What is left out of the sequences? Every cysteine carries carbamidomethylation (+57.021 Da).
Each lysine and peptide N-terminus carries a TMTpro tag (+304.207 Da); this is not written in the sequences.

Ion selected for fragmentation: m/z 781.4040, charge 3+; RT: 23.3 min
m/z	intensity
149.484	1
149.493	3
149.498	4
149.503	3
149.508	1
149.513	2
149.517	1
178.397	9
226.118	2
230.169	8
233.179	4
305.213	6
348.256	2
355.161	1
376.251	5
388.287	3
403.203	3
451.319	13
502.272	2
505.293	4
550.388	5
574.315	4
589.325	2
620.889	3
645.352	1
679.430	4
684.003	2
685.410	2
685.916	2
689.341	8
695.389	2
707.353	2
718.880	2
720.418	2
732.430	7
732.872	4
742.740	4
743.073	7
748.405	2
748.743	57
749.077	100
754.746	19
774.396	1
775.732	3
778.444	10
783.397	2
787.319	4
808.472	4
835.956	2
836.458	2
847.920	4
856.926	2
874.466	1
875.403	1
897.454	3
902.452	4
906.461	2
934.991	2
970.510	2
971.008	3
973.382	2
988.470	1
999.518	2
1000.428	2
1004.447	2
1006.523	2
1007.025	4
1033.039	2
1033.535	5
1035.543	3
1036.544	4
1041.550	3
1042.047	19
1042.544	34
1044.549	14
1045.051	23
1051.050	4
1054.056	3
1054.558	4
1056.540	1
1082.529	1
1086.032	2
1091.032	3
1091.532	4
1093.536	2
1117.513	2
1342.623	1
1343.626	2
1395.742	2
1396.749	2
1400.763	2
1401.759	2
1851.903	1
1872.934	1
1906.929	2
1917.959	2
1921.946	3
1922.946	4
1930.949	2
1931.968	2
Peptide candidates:
1) AES[+79.9663]DGEEKEEVK | very high
Chemical formula: C78[13C]21H164N17[15N]6O38P; Calculated mass: 2341.1872 Da; Share of listed intensity explained: 47%; Bonds covered: 10 of 11; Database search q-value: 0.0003; Protein: Small subunit processome component 20 homolog (UTP20, O75691); Protein positions: 2599-2610; Taxon: Homo sapiens; Measured neutral mass: 2341.190 Da; Order not fixed by the main ion series: G5-E6
Assignments:
precursor-H3PO4 3+ 13C: 749.077
precursor-H3PO4 3+: 748.743
y1: 451.319
y8 2+: 778.444
b4-H3PO4: 689.341
tag ion: 305.213
b1: 376.251
y2: 550.388
b10-H3PO4 2+: 847.920
b4: 787.319
b2: 505.293
y4: 808.472
y3: 679.430
b3-H3PO4: 574.315
b11-H3PO4 2+: 897.454
y5 2+: 620.889
precursor-NH3 3+: 775.732
b7-H3PO4: 1004.447
b9-H3PO4 2+: 783.397
y9 2+ 13C: 836.458
y6 2+ 13C: 685.916
y6 2+: 685.410
y11-H3PO4 2+: 934.991
a1: 348.256
y9 2+: 835.956
b8-H3PO4 2+: 718.880
b6: 973.382
b6-H3PO4: 875.403

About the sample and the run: Sample: Homo sapiens. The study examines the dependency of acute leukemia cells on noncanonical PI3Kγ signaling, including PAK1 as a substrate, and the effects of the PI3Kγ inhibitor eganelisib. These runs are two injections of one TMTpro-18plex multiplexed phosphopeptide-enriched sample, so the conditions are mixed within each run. The digesting enzyme was trypsin. Acquisition: HCD on Orbitrap Fusion Lumos.